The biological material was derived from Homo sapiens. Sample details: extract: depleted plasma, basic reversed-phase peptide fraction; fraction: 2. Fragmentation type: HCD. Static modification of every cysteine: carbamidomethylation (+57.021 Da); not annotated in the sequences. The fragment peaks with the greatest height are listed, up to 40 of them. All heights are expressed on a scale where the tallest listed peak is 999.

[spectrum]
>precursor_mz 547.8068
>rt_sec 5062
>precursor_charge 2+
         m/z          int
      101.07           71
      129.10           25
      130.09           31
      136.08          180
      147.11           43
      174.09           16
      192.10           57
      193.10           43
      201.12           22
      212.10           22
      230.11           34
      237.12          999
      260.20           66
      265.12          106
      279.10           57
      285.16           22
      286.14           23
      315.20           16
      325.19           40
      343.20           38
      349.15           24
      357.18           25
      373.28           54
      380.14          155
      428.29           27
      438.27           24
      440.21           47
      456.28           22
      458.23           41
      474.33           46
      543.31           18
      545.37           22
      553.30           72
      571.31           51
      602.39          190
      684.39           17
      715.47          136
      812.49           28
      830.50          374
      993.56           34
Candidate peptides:
- TYDLGATLLK (99%)
Mods: none
Chemical formula: C50H83N11O16
Theoretical neutral mass: 1093.6019 Da
Share of listed intensity explained: 81%
From protein: Thyroxine-binding globulin (SERPINA7, P05543)
Protein positions: 313-322
Order not fixed by the main ion series: none
Peaks accounted for:
- 147.11: y1
- 260.20: y2
- 373.28: y3
- 474.33: y4
- 545.37: y5
- 602.39: y6
- 715.47: y7
- 830.50: y8
- 993.56: y9
- 265.12: b2
- 380.14: b3
- 129.10: y1-H2O
- 130.09: y1-NH3
- 812.49: y8-H2O
- 237.12: a2
- 212.10: internal GAT-H2O
- 230.11: internal GAT
- 279.10: internal YD
- 286.14: internal DLG
- 343.20: internal LGAT
- 357.18: internal DLGA
- 136.08: imm(Y)